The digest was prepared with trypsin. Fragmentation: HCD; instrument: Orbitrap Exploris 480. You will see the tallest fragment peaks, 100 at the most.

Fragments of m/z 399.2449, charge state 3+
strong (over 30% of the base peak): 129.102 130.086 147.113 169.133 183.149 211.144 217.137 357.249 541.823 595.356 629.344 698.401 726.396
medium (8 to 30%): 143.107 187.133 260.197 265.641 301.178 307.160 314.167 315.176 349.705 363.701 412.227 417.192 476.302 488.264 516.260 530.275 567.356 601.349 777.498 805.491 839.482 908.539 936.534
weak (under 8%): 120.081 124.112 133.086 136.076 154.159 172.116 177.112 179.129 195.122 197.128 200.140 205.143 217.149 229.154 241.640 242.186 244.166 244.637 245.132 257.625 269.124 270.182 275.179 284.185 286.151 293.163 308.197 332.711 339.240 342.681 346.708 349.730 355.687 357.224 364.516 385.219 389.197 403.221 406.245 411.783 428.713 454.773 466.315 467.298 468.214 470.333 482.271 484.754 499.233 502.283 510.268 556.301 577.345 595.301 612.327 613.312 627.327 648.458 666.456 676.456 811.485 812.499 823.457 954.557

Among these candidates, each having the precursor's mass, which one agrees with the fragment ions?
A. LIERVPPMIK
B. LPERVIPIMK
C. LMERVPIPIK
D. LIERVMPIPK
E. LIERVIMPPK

LMERVPIPIK, choice C. The b and y ions that match come to 5 for A, 5 for B, 18 for C, 6 for D and 3 for E.

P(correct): 0.99
Peak labels:
129.102 → y1-18
130.086 → y1-17
147.113 → y1
169.133 → internal VP-28
179.129 → y3(2+)
183.149 → internal PI-28
197.128 → internal VP
211.144 → internal PI
217.137 → a2
242.186 → y2-18
245.132 → b2
260.197 → y2
265.641 → b4(2+)
286.151 → internal ER
308.197 → internal PIP
315.176 → b5(2+)
339.240 → y3-18
357.249 → y3
363.701 → b6(2+)
385.219 → internal ERV
411.783 → y7(2+)
417.192 → internal MER
466.315 → internal RVPI
467.298 → y8-18(2+)
470.333 → y4
476.302 → y8(2+)
482.271 → internal ERVP
502.283 → a4
516.260 → internal MERV
530.275 → b4
541.823 → y9(2+)
601.349 → a5
629.344 → b5
666.456 → y6
698.401 → a6
726.396 → b6
811.485 → a7
839.482 → b7
908.539 → a8
936.534 → b8